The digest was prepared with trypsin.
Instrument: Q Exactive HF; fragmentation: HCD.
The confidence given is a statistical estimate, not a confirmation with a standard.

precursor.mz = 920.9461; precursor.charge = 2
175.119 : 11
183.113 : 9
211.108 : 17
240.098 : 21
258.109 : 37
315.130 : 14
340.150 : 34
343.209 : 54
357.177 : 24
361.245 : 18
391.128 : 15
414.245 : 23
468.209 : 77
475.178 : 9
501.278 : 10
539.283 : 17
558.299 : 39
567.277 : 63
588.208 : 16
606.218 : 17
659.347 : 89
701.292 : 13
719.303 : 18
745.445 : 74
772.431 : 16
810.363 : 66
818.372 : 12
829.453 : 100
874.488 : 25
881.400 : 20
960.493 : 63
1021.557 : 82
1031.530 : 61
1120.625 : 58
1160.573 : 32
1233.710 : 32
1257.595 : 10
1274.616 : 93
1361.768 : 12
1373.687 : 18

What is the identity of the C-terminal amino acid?
R, arginine.

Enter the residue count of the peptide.
Length: 18 residues.

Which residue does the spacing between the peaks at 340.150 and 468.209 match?
The interval measures 128.059 and matches glutamine (Q), residue mass 128.059.

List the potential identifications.
- [-17.0265]-QVEQVNEAMGITGSAPAR - 0.99

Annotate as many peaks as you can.
y1 175.119; a2 183.113; b2 211.108; int(EQ-H2O) 240.098; int(EQ) 258.109; int(NEA) 315.130; b3 340.150; y3 343.209; int(VEQ) 357.177; y4 414.245; b4 468.209; y5 501.278; a5 539.283; y6 558.299; b5 567.277; y7 659.347; y8 772.431; b7 810.363; y9 829.453; b8 881.400; y10 960.493; y11 1031.530; y12 1160.573; y13-NH3 1257.595; y13 1274.616; y14 1373.687
Further peaks fit a co-eluting peptide: MGSDSGALVFEPSTVTIK [z=2] - y3 361.245; b4 391.128; b7 606.218; b8 719.303; y7 745.445; b9 818.372; y8 874.488; y9 1021.557; y10 1120.625; y11 1233.710; y13 1361.768